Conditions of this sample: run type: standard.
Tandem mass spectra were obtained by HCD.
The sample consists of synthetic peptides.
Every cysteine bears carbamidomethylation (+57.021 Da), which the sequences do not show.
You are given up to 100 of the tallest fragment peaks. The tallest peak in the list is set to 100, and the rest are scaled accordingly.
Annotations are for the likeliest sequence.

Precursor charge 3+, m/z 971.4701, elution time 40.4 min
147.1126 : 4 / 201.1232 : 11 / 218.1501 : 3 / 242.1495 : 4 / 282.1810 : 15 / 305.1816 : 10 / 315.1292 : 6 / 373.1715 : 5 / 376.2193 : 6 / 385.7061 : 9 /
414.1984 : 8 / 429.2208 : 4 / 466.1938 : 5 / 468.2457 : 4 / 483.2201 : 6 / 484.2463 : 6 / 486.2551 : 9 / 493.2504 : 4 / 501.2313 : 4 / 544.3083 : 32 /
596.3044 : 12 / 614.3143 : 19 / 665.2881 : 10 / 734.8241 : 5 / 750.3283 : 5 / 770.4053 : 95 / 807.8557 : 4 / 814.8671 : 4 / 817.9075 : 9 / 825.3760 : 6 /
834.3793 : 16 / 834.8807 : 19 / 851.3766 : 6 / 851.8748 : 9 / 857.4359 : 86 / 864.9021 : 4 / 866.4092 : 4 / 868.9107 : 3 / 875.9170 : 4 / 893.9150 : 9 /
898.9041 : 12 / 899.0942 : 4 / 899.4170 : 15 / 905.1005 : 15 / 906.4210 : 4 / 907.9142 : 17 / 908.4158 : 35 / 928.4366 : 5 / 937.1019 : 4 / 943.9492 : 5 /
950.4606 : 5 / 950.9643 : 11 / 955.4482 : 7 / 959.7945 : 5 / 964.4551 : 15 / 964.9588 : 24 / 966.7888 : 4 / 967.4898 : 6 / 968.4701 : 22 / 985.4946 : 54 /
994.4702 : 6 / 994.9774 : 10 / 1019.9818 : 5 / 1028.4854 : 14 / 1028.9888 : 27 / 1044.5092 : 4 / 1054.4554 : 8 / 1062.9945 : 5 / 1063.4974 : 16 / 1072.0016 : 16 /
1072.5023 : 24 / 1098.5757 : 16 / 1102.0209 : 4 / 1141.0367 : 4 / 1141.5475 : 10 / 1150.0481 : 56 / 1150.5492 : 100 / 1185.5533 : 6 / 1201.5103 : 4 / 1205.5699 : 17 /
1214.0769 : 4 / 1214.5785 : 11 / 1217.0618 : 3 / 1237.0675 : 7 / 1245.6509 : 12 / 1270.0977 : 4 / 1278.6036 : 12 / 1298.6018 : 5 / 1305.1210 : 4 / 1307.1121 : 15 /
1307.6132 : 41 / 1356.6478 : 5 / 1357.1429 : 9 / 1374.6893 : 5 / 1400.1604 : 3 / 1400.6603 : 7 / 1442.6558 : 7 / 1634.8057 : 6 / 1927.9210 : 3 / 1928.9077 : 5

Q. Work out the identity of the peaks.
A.
y1	147.11
y2	218.15
y3	305.18
y4	376.22
y6	544.31
y8	770.41
y8^2	385.71
y9	857.44
y9^2	429.22
y10	985.49
y10^2	493.25
y11	1098.58
y12	1245.65
y13	1374.69
y15	1634.81
y15^2	817.91
y17^2	943.95
y18^2	994.47
y21^2	1150.05
y22^2	1214.08
y24^2	1307.11
y25^2	1356.65
y26^2	1400.16
b2	201.12
b5	486.26
b6	614.31
b12	1278.60
b15^2	834.38
b16^2	907.91
b17	1927.92
b17^2	964.46
b18^2	1028.49
b19^2	1072.00
y10-18	967.49
y10-17	968.47
y10-18^2	484.25
y16-18^2	866.41
y21-18^2	1141.04
y22-17^2	1205.57
y24-17^2	1298.60
b3-18	282.18
b5-18	468.25
b6-18	596.30
b15-18^2	825.38
b16-18^2	898.90
b17-18^2	955.45
b18-17^2	1019.98
b19-18^2	1062.99
b19-17^2	1063.50
int. LQ	242.15
int. GEQ	315.13
int. SVGE	373.17
int. VGEQ	414.20
int. PDVTHD	665.29
b15^2+i	834.88
b16^2+i	908.42
b17^2+i	964.96
y18^2+i	994.98
b18^2+i	1028.99
b19^2+i	1072.50
y21-18^2+i	1141.55
y21^2+i	1150.55
y22^2+i	1214.58
y24^2+i	1307.61
y25^2+i	1357.14
y26^2+i	1400.66

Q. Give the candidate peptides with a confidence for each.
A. LSVGEQPDVTHDPYEFLQSPEPAASAK, very strong